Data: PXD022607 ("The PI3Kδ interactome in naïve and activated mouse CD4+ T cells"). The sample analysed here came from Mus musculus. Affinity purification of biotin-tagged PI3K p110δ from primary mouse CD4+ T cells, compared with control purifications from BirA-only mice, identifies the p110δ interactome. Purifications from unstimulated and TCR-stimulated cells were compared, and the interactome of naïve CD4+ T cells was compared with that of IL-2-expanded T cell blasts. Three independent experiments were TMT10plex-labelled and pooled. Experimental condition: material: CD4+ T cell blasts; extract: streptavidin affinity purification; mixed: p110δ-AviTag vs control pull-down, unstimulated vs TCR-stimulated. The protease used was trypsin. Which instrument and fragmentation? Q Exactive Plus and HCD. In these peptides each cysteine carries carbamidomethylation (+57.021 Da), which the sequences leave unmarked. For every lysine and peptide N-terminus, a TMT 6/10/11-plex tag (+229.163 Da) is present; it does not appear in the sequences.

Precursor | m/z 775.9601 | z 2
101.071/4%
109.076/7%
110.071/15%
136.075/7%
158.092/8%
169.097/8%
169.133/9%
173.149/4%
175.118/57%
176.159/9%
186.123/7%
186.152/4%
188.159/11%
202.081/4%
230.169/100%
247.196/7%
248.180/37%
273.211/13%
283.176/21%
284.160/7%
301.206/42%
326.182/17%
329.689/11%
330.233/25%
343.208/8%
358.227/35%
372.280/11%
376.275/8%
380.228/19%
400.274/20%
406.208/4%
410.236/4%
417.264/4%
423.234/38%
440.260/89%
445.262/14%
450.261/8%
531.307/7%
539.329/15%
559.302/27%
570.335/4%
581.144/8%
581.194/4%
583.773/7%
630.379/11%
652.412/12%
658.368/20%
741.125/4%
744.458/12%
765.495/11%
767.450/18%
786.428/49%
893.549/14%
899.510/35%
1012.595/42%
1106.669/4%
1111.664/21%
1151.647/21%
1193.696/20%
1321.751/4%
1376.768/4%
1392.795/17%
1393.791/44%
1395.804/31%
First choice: QSNVQILVPPAR (0.99)
Bonds covered: 10 of 11
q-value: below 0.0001
Taxon: Mus musculus
Neutral mass: 1549.906 Da
Order not fixed by the main ion series: P10-A11
Annotation:
101.07	Q immonium
158.09	y(1)-NH3
169.10	internal PA
175.12	y(1)
202.08	internal SN
230.17	tag ion
326.18	y(3)-NH3
330.23	a(1)
343.21	y(3)
358.23	b(1)
417.26	a(2)
423.23	y(4)-NH3
440.26	y(4)
445.26	b(2)
531.31	a(3)
539.33	y(5)
559.30	b(3)
630.38	a(4)
652.41	y(6)
658.37	b(4)
765.50	y(7)
767.45	precursor-NH3++
786.43	b(5)
893.55	y(8)
899.51	b(6)
1012.60	b(7)
1106.67	y(10)
1111.66	b(8)
1193.70	y(11)